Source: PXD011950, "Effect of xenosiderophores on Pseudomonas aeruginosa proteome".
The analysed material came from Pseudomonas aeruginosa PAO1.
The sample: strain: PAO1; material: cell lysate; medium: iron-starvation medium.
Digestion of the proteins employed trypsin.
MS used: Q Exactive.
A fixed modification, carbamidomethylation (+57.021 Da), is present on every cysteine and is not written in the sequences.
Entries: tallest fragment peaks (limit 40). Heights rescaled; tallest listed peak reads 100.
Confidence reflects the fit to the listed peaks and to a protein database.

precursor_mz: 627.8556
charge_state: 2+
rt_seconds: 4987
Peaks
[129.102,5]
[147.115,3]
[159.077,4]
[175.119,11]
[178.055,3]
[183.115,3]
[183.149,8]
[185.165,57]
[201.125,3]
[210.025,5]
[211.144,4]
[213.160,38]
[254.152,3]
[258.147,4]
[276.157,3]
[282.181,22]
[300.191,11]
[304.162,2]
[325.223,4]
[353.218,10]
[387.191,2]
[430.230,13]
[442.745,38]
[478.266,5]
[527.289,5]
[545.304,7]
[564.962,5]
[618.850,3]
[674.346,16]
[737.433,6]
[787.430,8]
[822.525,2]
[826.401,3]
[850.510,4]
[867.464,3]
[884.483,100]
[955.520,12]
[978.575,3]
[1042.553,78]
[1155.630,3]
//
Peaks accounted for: 884.483 [y7], 1042.553 [y9], 185.165 [a2], 213.160 [b2], 442.745 [y7++], 282.181 [b3-H2O], 674.346 [y5], 955.520 [y8], 300.191 [b3], 175.119 [y1], 353.218 [b4-H2O], 787.430 [y6], 183.149 [int(PI-CO)], 545.304 [y4], 478.266 [y8++], 527.289 [y4-H2O], 159.077 [int(SA)], 211.144 [int(PI)], 201.125 [int(LS)], 1155.630 [y10], 867.464 [y7-NH3], 618.850 [precursor-H2O++], 304.162 [y2]
Best match: VLSAPIEQIER (prob. 98%)
PTMs: none; Calculated monoisotopic mass: 1253.6980 Da; Mass error: -1.0 ppm; Backbone bonds with an ion: 9 of 10; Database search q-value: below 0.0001; From protein: Pyoverdine biosynthesis protein PvdE (pvdE, Q9I183)